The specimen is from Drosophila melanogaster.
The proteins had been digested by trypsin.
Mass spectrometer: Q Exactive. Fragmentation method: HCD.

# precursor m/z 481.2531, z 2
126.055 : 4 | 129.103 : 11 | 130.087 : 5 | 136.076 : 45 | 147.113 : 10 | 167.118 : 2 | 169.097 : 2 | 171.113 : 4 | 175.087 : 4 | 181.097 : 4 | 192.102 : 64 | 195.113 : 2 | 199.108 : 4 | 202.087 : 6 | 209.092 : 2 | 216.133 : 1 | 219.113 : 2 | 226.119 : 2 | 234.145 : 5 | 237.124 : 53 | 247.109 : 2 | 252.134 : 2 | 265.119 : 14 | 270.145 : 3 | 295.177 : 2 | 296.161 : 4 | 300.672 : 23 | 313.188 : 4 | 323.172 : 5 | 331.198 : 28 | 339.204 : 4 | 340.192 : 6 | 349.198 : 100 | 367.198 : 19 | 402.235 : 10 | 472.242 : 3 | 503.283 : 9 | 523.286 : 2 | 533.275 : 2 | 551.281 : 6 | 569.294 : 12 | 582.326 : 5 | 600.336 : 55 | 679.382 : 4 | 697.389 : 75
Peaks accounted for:
  129.103 y(1)-H2O+
  130.087 y(1)-NH3+
  136.076 immonium Y
  147.113 y(1)+
  167.118 int(PP-CO)
  169.097 int(AP)
  171.113 int(TP-CO)
  181.097 int(TP-H2O)
  195.113 int(PP)
  199.108 int(TP)
  216.133 y(2)-H2O+
  234.145 y(2)+
  237.124 a(2)+
  247.109 b(2)-H2O+
  252.134 int(PTA-H2O)
  265.119 b(2)+
  270.145 int(PTA)
  296.161 int(TPP)
  300.672 y(6)++
  313.188 y(3)-H2O+
  331.198 y(3)+
  340.192 y(7)-H2O++
  349.198 y(7)++
  367.198 int(PPTA)
  402.235 y(4)+
  503.283 y(5)+
  551.281 int(PPTAPS)
  582.326 y(6)-H2O+
  600.336 y(6)+
  679.382 y(7)-H2O+
  697.389 y(7)+
Peptide call: YTPPTAPSK
Assignment confidence: 99%
Alternatives: -
Mods: none
Mass error: +0.0 ppm
Share of listed intensity explained: 82%
Bonds covered: 7 of 8
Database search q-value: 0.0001
Species: Drosophila melanogaster
Residues the ladder does not order: Y1-T2